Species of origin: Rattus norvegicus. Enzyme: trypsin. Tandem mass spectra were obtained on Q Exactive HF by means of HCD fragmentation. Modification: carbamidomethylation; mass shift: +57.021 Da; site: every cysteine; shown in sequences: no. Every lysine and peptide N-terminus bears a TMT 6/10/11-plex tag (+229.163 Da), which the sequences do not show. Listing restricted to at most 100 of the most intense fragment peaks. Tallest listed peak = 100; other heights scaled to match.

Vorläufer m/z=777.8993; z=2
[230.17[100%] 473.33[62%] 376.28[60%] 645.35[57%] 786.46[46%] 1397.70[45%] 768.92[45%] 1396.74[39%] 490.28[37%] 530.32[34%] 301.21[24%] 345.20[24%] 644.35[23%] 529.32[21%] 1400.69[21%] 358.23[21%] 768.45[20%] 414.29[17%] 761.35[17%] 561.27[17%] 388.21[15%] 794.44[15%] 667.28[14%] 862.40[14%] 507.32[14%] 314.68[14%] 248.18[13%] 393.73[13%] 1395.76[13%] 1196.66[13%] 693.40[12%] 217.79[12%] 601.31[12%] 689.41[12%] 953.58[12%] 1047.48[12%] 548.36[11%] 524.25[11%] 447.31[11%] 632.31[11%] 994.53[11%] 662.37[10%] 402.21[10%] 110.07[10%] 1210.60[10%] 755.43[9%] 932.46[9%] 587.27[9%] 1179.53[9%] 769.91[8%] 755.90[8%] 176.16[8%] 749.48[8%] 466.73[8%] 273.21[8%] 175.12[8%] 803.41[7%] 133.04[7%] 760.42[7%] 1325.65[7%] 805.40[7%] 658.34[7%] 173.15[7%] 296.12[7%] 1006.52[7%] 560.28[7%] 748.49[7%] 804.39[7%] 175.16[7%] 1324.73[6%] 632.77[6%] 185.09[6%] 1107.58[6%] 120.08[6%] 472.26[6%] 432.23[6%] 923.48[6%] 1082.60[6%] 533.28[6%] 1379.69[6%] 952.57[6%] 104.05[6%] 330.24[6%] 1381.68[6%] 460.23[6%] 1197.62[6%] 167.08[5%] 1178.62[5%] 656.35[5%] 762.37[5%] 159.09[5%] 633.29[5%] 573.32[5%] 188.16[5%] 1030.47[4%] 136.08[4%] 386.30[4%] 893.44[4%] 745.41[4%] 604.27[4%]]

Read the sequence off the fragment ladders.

Neutral mass 1553.784 Da (precursor m/z 777.8993, 2+).

For the y series, read from the C-terminus and start from water plus a proton (19.018):
y1 376.28: +357.26 = K(+229.16)
y2 507.32: +131.04 = M
y3 693.40: +186.08 = W
y4 794.44: +101.04 = T
y5 923.48: +129.04 = E
y6 994.53: +71.05 = A
y8 1210.60: +216.07 = a gap that fits D + T, or E + S (order open)
Subtract the last y ion from the whole peptide (MH+): 344.19 = D with the terminal +229.16

b-ion ladder, read starting at the N-terminus, from a single proton (1.007):
b1 345.20: +344.19 = D with the terminal +229.16
b2 432.23: +87.03 = S
b3 561.27: +129.04 = E
b4 632.31: +71.04 = A
b5 761.35: +129.04 = E
b6 862.40: +101.05 = T
b8 1179.53: +317.13 = a gap that fits M + W (order open)
Subtracting water and the last b ion from MH+: 357.25 = K(+229.16)

The matching peptide is DSEAETWMK; 1553.780 Da is its calculated mass.

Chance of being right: 99%
Fragment annotation: y1 +K 376.28; y2 +M 507.32; y3 +W 693.40; y4 +T 794.44; y5 +E 923.48; y6 +A 994.53; y8 +SE 1210.60; b1 +D 345.20; b2 +S 432.23; b3 +E 561.27; b4 +A 632.31; b5 +E 761.35; b6 +T 862.40; b8 +WM 1179.53; b7-H2O 1030.47; a3 533.28; Imm-M 104.05; Imm-W 159.09; whole tag 230.17
Likely interfering peptide: QNEGFSLTAK (2+), giving y2 447.31; y3 548.36; b3 601.31; b4 658.34; b5 805.40; y7 952.57